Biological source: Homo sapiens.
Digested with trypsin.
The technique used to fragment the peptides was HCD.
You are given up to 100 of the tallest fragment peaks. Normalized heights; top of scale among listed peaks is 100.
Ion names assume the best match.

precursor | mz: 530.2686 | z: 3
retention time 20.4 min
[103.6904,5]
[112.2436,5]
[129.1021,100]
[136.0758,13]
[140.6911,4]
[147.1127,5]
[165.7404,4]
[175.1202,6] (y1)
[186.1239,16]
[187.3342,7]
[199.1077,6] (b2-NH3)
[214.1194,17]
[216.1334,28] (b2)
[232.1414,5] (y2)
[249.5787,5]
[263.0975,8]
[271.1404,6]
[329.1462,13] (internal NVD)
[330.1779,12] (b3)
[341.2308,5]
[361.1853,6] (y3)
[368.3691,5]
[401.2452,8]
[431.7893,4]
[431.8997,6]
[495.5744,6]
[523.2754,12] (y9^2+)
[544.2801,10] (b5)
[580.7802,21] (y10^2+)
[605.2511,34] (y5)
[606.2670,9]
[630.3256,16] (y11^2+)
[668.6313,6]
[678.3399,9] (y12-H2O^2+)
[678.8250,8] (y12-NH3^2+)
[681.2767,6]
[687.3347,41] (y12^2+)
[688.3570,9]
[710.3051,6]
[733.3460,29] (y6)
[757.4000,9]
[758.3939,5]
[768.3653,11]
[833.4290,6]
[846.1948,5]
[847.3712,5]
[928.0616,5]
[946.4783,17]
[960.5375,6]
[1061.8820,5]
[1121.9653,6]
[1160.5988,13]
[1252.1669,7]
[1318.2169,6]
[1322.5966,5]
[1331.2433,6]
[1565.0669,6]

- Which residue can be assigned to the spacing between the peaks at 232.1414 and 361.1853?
  That is a gap of 129.0439, so it matches glutamate (E) (residue mass 129.0426).

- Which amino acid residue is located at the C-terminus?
  That is arginine (R).

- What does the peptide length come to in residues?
  Residue count: 14.

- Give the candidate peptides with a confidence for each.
  SKNVDVNVKDEEGR
Confidence in the match: confident, 99%